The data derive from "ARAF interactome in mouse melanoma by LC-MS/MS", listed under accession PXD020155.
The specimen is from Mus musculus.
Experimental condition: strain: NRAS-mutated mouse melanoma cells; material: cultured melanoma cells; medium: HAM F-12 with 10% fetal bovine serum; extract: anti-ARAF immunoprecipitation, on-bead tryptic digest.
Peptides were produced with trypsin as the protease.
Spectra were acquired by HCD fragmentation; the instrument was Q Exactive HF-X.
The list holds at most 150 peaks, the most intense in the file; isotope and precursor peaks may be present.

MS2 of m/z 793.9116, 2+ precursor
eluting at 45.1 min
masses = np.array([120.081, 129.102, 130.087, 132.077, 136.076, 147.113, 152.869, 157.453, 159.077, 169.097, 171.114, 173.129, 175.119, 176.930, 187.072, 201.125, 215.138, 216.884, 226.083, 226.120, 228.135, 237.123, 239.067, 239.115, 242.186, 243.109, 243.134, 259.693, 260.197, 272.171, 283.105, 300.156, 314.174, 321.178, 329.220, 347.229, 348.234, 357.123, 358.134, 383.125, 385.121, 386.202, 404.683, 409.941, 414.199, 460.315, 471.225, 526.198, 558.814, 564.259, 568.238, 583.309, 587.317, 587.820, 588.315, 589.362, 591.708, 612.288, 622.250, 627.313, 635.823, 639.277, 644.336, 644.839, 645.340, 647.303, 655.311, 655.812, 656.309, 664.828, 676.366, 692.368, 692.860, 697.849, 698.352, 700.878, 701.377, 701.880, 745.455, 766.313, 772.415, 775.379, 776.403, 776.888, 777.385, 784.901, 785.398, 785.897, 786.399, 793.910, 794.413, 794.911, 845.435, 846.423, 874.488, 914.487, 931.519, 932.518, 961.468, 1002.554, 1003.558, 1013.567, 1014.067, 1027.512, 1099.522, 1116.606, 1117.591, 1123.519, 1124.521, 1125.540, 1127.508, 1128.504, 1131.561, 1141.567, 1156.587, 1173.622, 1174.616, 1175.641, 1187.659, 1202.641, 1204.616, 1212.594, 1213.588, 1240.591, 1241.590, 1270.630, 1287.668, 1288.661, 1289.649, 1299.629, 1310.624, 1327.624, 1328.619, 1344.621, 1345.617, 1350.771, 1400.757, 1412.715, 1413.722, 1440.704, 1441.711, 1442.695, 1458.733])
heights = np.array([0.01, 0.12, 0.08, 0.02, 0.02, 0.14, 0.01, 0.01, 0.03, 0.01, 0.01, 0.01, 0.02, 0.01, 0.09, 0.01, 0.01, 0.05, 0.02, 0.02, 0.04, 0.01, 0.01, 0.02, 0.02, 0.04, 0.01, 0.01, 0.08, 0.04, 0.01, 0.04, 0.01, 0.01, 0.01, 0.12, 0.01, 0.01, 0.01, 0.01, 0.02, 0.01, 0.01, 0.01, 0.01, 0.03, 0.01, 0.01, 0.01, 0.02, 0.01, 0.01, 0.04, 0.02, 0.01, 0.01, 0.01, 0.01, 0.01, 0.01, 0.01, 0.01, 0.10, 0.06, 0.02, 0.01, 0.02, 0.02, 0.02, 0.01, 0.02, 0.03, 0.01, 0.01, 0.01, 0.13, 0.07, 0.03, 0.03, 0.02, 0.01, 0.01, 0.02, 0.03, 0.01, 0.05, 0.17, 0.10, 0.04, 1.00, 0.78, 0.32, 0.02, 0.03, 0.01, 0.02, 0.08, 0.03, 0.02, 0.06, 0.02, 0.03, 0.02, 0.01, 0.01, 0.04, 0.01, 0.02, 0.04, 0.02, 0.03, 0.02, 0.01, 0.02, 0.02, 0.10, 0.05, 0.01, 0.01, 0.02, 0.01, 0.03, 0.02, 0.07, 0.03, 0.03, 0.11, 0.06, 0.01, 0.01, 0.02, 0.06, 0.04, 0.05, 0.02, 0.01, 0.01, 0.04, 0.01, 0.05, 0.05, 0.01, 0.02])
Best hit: GEINGNAGEREISLK - high, 99%
Modified residues: none; Precursor mass error: +1.7 ppm; Intensity explained: 82%; Source protein: FMR1-interacting protein NUFIP2 (Nufip2, Q5F2E7); Residues: 96-110; Protein's organism: Mus musculus; Order not fixed by the main ion series: G1-E2, G8-E9
Interpreted peaks:
129.102: y1-H2O
130.087: y1-NH3
147.113: y1
159.077: a2
173.129: int IS-CO
187.072: b2
201.125: int IS
215.138: int EI-CO
228.135: int IN
242.186: y2-H2O
243.109: int GNA
243.134: int EI
260.197: y2
300.156: b3
329.220: y3-H2O
347.229: y3
348.234: y3 isotope
386.202: a4
414.199: b4
460.315: y4
471.225: b5
564.259: b11²⁺
568.238: b6-NH3
587.317: y11²⁺
587.820: y11²⁺ isotope
589.362: y5
612.288: b12-NH3²⁺
635.823: y12-NH3²⁺
639.277: b7-NH3
644.336: y12²⁺
644.839: y12²⁺ isotope
645.340: y12²⁺ 2nd isotope
655.311: b13-H2O²⁺
655.812: b13-H2O²⁺ isotope
656.309: b13-H2O²⁺ 2nd isotope
692.368: y13-NH3²⁺
700.878: y13²⁺
701.377: y13²⁺ isotope
701.880: y13²⁺ 2nd isotope
745.455: y6
784.901: precursor-H2O²⁺
785.398: precursor-NH3²⁺
785.897: precursor-NH3²⁺ isotope
786.399: precursor-NH3²⁺ 2nd isotope
793.910: precursor²⁺
794.413: precursor²⁺ isotope
794.911: precursor²⁺ 2nd isotope
914.487: y8-NH3
931.519: y8
932.518: y8 isotope
1002.554: y9
1003.558: y9 isotope
1116.606: y10
1127.508: b11
1128.504: b11 isotope
1156.587: y11-NH3
1173.622: y11
1174.616: y11 isotope
1212.594: a12
1213.588: a12 isotope
1240.591: b12
1241.590: b12 isotope
1270.630: y12-NH3
1287.668: y12
1288.661: y12 isotope
1299.629: a13
1327.624: b13
1328.619: b13 isotope
1400.757: y13
1412.715: a14
1413.722: a14 isotope
1440.704: b14
1441.711: b14 isotope